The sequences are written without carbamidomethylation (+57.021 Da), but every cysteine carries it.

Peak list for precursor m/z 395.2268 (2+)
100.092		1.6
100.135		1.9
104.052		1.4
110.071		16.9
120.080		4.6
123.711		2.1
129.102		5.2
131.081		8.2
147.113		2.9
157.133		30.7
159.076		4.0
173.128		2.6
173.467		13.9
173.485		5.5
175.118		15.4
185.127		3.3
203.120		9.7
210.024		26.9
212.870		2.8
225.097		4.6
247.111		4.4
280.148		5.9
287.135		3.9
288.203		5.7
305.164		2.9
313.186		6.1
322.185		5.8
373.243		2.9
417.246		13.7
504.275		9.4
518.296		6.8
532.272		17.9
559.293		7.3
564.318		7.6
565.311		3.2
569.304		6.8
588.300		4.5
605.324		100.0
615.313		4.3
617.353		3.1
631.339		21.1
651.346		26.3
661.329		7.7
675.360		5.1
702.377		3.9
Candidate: AISTLER (0.85)
Modified residues: none | Chemical formula: C33H60N10O12 | Precursor error: -0.2 ppm | Share of listed intensity explained: 40% | Bonds covered: 4 of 6 | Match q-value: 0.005 | Stretches of unproven order: A1-I2, L5-E6
Assigned peaks: 175.118 [y_1 +R]; 417.246 [y_3 +LE]; 518.296 [y_4 +T]; 605.324 [y_5 +S]; 185.127 [b_2 +AI]; 287.135 [y_2-NH3]; 588.300 [y_5-NH3]; 157.133 [a_2]

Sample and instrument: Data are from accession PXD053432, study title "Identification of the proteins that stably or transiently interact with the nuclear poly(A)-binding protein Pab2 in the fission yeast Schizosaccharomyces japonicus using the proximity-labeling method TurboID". In terms of species, the sample is from Schizosaccharomyces japonicus. Proteins were proteolysed with trypsin. Acquisition details: instrument Orbitrap Fusion, fragmentation HCD.